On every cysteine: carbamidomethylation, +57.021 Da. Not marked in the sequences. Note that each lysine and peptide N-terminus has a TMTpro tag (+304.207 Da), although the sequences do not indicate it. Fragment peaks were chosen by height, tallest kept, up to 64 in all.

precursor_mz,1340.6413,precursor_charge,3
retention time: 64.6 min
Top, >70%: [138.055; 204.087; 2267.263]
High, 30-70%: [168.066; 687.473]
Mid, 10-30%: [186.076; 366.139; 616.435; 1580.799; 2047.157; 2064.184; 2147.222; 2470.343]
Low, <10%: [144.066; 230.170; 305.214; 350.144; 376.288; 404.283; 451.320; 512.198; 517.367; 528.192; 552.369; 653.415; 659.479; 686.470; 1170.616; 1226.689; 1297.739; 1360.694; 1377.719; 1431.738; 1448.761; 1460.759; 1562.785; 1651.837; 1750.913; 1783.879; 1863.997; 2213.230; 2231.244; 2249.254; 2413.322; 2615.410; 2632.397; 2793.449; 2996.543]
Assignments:
  451.320 y1 +K
  552.369 y2 +T
  653.415 y3 +T
  1377.719 y10
  1448.761 y11 +A
  404.283 b1 +V
  517.367 b2 +L
  616.435 b3 +V
  687.473 b4 +A
  1226.689 b9
  1297.739 b10 +A
  1360.694 y10-NH3
  1431.738 y11-NH3
  376.288 a1
  659.479 a4
  138.055 HexNAc fragment oxonium
  144.066 HexNAc fragment oxonium
  168.066 HexNAc-2H2O oxonium
  186.076 HexNAc-H2O oxonium
  204.087 HexNAc oxonium
  366.139 HexHexNAc oxonium
  512.198 HexHexNAcFuc oxonium
  528.192 Hex2HexNAc oxonium
  2064.184 Y0
  2267.263 Y1
  2413.322 Y1+Fuc
  2470.343 Y2
  2632.397 Y3
  305.214 cleaved tag
Peptide matches:
1) VLVAPPSEEANTTK with an N-glycan of about 1956 Da, composition not settled (confidence 0.90)
Neutral mass: 4018.902 Da

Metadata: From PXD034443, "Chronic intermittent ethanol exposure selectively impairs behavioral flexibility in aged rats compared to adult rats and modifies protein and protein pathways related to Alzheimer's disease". The sample derives from Rattus norvegicus. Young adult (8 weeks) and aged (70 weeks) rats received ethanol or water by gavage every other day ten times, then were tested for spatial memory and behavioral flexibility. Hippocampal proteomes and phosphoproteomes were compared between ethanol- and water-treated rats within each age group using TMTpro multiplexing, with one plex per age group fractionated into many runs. The sample: material: hippocampus; time: young adult (8 weeks old at start); tmt mix: ethanol gavage and water gavage rats; fraction: 2. The sample was digested using trypsin. Run on Q Exactive HF.